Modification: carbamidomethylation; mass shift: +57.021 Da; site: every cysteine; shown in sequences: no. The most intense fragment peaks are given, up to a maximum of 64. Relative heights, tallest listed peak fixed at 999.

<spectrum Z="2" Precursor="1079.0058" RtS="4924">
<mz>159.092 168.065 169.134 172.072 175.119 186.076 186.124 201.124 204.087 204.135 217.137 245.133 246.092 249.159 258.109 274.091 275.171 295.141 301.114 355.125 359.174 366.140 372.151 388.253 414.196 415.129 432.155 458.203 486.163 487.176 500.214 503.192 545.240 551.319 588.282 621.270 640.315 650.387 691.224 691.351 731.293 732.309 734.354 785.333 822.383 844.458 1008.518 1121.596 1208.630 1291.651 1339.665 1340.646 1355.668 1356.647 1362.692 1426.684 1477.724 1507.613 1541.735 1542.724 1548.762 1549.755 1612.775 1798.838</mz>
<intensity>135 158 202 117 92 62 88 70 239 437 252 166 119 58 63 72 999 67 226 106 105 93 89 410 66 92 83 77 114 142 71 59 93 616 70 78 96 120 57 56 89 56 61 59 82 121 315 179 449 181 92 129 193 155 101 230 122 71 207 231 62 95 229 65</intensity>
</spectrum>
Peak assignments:
172.072 → internal NG
186.124 → y2-H2O
201.124 → internal SL
204.135 → y2
217.137 → a2
245.133 → b2
246.092 → internal MN
258.109 → internal GEA
275.171 → y3
301.114 → internal NGE
359.174 → b3
372.151 → internal NGEA
388.253 → y4
432.155 → internal MNGE
545.240 → b5
551.319 → y5
650.387 → y6
731.293 → b7
1008.518 → y10
1121.596 → y11
1208.630 → y12
1355.668 → y13
1426.684 → y14
1477.724 → y15-CH4SO
1507.613 → b15
1541.735 → y15
1548.762 → y16-CH4SO
1549.755 → y16-CH4SO M+1
1612.775 → y16
1798.838 → y18
Candidates, best first:
* IMNGEADAM[Oxidation]SLD[Dehydrated]GGFVYIAGK (strong)
Chemical formula: C94H145N23O31S2 | Calculated monoisotopic mass: 2155.9918 Da | Share of listed intensity explained: 64% | Bonds covered: 14 of 20 | Protein: Serotransferrin (TF, P02787) | Protein's organism: Homo sapiens | Precursor neutral mass: 2155.997 Da | Order not fixed by the main ion series: I1-M2, G4-E5, D12-F15, G20-K21

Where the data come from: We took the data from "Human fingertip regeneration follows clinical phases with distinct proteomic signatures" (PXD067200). The biological source of the sample is Homo sapiens. Sample conditions: material: wound fluid; clinical group: fingertip amputation wound; treatment: silicone finger cap. The peptides come from proteins digested with trypsin. The experiment used Q Exactive HF as its mass spectrometer.